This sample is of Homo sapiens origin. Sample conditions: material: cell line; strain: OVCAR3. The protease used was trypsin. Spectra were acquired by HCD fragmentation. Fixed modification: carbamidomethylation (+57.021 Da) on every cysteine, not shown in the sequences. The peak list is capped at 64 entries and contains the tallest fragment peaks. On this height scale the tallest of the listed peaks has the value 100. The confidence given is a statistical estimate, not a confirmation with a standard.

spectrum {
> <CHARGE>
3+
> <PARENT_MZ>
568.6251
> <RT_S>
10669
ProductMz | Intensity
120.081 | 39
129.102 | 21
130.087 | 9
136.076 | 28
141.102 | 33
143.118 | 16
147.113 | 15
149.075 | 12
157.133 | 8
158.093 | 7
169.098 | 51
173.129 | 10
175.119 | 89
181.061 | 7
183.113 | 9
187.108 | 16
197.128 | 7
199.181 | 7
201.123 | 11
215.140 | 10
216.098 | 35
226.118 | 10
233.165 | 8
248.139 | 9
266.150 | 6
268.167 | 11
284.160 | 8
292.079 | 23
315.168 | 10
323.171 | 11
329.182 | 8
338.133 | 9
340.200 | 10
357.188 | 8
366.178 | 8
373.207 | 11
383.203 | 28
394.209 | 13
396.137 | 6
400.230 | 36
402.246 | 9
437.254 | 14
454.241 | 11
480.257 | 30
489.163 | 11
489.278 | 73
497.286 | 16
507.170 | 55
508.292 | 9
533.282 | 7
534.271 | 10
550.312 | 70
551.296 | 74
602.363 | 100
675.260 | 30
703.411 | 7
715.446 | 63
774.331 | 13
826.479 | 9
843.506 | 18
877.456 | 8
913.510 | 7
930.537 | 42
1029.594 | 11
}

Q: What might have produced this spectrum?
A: MCSQPAVSQLLSNIR
Posterior probability: 99%

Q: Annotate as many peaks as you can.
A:
175.12 → y(1)
402.25 → y(3)
489.28 → y(4)
602.36 → y(5)
715.45 → y(6)
843.51 → y(7)
930.54 → y(8)
292.08 → b(2)
507.17 → b(4)
675.26 → b(6)
774.33 → b(7)
158.09 → y(1)-17
826.48 → y(7)-17
913.51 → y(8)-17
489.16 → b(4)-18
141.10 → PA-28 internal
169.10 → PA internal
173.13 → LS-28 internal
183.11 → LS-18 internal
187.11 → VS internal
201.12 → LS internal
216.10 → SQ internal
226.12 → QP internal
268.17 → PAV internal
315.17 → VSQ internal
329.18 → SQL internal

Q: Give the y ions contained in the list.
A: y1, y3, y4, y5, y6, y7 and y8.

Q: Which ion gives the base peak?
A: The signal at m/z 602.363 corresponds to y(5), namely the last 5 residues (LSNIR), charge 1+.

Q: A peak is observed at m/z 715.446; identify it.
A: Ion: y(6). m/z: 715.446. Corresponds to the last 6 residues (LLSNIR), charge 1+.

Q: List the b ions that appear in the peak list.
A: b2, b4, b6 and b7.